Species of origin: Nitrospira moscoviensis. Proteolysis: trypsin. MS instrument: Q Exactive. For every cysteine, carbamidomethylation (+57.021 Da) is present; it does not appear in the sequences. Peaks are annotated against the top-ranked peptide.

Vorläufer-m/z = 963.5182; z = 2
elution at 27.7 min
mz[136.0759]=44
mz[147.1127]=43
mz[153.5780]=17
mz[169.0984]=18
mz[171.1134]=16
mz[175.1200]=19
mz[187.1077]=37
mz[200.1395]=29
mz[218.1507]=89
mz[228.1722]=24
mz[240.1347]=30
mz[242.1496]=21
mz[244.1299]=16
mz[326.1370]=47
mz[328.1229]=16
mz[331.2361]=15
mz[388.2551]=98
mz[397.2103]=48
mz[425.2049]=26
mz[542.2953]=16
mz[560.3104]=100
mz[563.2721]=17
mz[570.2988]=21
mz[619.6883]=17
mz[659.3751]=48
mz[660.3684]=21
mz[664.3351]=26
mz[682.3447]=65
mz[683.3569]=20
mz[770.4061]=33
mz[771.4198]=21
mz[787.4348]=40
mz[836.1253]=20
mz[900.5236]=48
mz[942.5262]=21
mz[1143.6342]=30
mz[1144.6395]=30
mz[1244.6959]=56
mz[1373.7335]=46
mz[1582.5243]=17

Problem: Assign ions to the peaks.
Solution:
147.1127: y1 +K
218.1507: y2 +A
331.2361: y3 +I
388.2551: y4 +G
560.3104: y6 +GD
659.3751: y7 +V
787.4348: y8 +Q
900.5236: y9 +I
1143.6342: y12 +GSV
1244.6959: y13 +T
1373.7335: y14 +E
326.1370: b3 +[Gln->pyro-Glu]-QVD
425.2049: b4 +V
682.3447: b6 +KE
570.2988: b11++
200.1395: y2-H2O
542.2953: y6-H2O
770.4061: y8-NH3
664.3351: b6-H2O
397.2103: a4
169.0984: int(SV-H2O)
171.1134: int(GI)
187.1077: int(SV)
228.1722: int(VK)
242.1496: int(IQ)
244.1299: int(GSV)
1144.6395: y12 isotope

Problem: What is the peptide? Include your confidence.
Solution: [Gln->pyro-Glu]-QVDVKETGSVIQVGDGIAK, 99%

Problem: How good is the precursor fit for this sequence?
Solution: The error is +5.9 ppm, given a calculated m/z of 963.5126.

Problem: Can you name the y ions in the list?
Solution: y1, y2, y3, y4, y6, y7, y8, y9, y12, y13 and y14.